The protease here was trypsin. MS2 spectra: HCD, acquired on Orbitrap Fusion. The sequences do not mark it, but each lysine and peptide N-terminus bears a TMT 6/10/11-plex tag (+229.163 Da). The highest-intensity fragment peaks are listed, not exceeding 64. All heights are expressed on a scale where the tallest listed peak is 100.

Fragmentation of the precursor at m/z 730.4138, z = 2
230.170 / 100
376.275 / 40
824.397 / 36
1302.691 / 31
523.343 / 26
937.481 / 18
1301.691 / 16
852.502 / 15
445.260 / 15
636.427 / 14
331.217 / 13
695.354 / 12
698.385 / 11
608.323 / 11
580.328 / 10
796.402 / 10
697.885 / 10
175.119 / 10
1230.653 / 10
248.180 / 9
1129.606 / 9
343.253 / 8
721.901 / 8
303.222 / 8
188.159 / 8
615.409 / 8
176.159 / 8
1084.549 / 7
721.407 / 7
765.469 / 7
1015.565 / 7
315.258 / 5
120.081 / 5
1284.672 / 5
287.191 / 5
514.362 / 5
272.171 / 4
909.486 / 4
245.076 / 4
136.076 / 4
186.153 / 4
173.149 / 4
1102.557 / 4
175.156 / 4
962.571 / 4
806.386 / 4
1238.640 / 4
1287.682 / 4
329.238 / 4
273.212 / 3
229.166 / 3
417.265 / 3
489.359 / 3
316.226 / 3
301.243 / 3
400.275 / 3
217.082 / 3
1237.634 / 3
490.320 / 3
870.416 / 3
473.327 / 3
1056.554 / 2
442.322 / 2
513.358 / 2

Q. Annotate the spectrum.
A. 120.081 (imm. F), 136.076 (imm. Y), 217.082 (SE internal), 230.170 (tag ion), 303.222 (a1), 331.217 (b1), 376.275 (y1), 417.265 (a2), 445.260 (b2), 523.343 (y2), 580.328 (a3), 608.323 (b3), 636.427 (y3), 695.354 (b4), 721.407 (p-H2O^2), 721.901 (p-NH3^2), 765.469 (y4), 796.402 (a5), 806.386 (b5-H2O), 824.397 (b5), 852.502 (y5), 909.486 (a6), 937.481 (b6), 1015.565 (y6), 1056.554 (a7), 1084.549 (b7), 1129.606 (y7)

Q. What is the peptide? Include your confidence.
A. TNYSEIFK (confidence 99%)

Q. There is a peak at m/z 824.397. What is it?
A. Assignment for m/z 824.397: b5, i.e. the first 5 residues (TNYSE), charge 1+.

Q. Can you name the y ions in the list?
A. y1, y2, y3, y4, y5, y6 and y7.

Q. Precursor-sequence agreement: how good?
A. Error in ppm: +0.4 (calculated m/z 730.4135).